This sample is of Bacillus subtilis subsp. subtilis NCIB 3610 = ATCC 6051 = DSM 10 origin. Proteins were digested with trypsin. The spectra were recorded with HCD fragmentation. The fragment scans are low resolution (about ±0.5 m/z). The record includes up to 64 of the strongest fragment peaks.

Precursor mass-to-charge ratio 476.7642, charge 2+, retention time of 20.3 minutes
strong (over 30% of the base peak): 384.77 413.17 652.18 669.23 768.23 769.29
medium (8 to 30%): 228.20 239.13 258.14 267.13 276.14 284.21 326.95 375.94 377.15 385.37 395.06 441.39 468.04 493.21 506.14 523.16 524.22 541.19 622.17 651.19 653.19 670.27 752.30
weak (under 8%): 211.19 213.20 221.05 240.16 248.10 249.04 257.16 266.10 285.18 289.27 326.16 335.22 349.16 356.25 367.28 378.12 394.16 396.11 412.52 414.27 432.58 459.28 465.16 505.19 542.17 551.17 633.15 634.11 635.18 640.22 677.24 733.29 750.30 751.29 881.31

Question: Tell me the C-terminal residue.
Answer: Lysine, i.e. K.

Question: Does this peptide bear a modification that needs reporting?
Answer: Nope.

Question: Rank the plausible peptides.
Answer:
* ALVQQHEK - 0.99

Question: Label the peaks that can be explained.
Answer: y2-H2O = 258.14, b3-H2O = 266.10, b3-NH3 = 267.13, y2 = 276.14, b3 = 284.21, y6^2+ = 384.77, b4-H2O = 394.16, y3 = 413.17, y3 iso1 = 414.27, y7^2+ = 441.39, parent-H2O^2+ = 468.04, b5-NH3 or y4-H2O = 523.16, y4-NH3 = 524.22, y4 = 541.19, y4 iso1 = 542.17, y5 = 669.23, y5 iso1 = 670.27, b6 = 677.24, y6-H2O = 750.30, y6-NH3 = 751.29, y6 = 768.23, y6 iso1 = 769.29

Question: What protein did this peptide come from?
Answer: UPF0342 protein YheA (yheA, O07542), residues 75 to 82.

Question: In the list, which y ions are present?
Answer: y2, y3, y4, y5, y6 and y7.

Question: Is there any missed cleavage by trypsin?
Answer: None present.